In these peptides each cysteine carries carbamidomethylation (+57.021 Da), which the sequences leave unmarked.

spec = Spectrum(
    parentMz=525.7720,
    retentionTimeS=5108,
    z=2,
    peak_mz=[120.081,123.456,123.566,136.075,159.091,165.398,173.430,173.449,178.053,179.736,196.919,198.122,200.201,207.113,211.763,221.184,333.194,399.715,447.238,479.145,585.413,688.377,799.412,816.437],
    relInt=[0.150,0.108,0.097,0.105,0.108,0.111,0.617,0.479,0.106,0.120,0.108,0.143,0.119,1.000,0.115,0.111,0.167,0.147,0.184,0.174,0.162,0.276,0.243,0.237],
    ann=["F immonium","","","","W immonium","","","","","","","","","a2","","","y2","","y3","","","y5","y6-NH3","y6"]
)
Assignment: SFQLQNWK
Posterior probability: 98%
Could also be: nothing close
Bonds covered: 4 of 7
Source protein: Coiled-coil domain containing 112 (Ccdc112, D3Z1J2)
Protein's organism: Mus musculus
Neutral mass: 1049.529 Da
Order not fixed by the main ion series: S1-F2, L4-Q5, W7-K8

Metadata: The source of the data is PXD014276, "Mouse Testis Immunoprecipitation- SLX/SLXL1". Taxon: Mus musculus. Experimental condition: material: testis lysate; treatment: SLX/SLXL1 antibody immunoprecipitation. The proteins underwent trypsin digestion. Fragmentation technique: HCD.